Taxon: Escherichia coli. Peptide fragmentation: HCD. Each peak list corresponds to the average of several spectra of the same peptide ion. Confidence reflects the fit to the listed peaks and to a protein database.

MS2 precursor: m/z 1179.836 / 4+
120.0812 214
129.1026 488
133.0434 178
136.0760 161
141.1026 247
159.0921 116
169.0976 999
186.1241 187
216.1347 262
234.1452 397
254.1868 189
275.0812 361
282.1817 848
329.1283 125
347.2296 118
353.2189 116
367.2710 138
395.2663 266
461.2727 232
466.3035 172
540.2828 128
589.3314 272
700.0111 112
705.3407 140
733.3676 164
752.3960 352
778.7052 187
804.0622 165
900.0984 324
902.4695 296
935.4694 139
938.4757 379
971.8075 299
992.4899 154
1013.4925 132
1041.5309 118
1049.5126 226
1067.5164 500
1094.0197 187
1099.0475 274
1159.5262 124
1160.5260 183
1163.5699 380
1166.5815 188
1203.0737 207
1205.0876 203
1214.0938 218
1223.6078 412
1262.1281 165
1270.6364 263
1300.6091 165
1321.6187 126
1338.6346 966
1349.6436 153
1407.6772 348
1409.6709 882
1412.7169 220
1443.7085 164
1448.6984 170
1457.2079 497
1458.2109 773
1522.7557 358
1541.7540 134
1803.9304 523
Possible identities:
* SKPPFPATSGAWGKPTC(cam)VNNVETLC(cam)NVPAILAN(deam)GVEWYQNISK (prob. 0.98)
Mods: carbamidomethylation on C17, carbamidomethylation on C25 and deamidation on N33
Formula: C211H323N55O64S2
Calculated monoisotopic mass: 4715.3152 Da
Matched intensity: 79%
From protein: NADH-quinone oxidoreductase subunit F (nuoF, P31979)
Residues: 199-241
Organism: Escherichia coli
Fragment assignments: 120.0812: immonium F; 129.1026: y1-H2O; 133.0434: immonium C(cam); 136.0760: immonium Y; 141.1026: PA-CO internal; 159.0921: immonium W; 169.0976: PA internal; 186.1241: GK internal; 216.1347: b2; 234.1452: y2; 275.0812: C(cam)N internal; 282.1817: PAI internal; 347.2296: y3; 395.2663: PAIL internal; 461.2727: y4; 466.3035: PAILA internal; 540.2828: b5-NH3; 589.3314: y5; 700.0111: b20^3+; 705.3407: y12^2+; 752.3960: y6; 902.4695: y16^2+; 935.4694: b18^2+; 938.4757: y7; 971.8075: b27^3+; 992.4899: b19^2+; 1041.5309: b11; 1049.5126: b20^2+; 1067.5164: y8; 1099.0475: b21^2+; 1163.5699: b22^2+; 1166.5815: y9; 1205.0876: b23-H2O^2+; 1214.0938: b23^2+; 1223.6078: y10; 1262.1281: b24-NH3^2+; 1270.6364: b24^2+; 1321.6187: y11-NH3; 1338.6346: y11; 1407.6772: b26^2+; 1409.6709: y12; 1448.6984: b27-NH3^2+; 1457.2079: b27^2+; 1522.7557: y13; 1803.9304: y16